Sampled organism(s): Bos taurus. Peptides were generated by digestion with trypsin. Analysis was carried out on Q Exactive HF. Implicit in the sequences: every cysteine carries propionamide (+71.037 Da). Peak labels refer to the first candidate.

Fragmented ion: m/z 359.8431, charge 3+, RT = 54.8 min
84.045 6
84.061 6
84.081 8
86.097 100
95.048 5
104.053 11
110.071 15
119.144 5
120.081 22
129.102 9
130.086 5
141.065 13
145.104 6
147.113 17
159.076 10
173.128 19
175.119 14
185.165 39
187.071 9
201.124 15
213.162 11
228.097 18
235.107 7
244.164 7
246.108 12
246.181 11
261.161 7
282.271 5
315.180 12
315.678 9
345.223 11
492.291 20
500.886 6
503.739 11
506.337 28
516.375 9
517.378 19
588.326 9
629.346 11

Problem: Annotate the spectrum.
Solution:
175.119: y1 +R
345.223: y3 +LG
492.291: y4 +F
629.346: y5 +H
315.180: y5++
503.739: y8++ +DFD
187.071: b2 +AD
159.076: a2
261.161: FL internal
86.097: imm L/I
110.071: imm H
120.081: imm F

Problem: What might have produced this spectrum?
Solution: ADFDHFLGR
Confidence: high

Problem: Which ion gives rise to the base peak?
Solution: At m/z 86.097 the ion is imm L/I, which denotes the immonium ion of leucine or isoleucine.

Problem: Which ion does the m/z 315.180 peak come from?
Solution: The ion y5++ accounts for m/z 315.180: the last 5 residues (HFLGR), charge 2+.

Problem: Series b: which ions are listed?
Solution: b2.

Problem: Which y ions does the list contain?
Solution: y1, y3, y4, y5 and y8.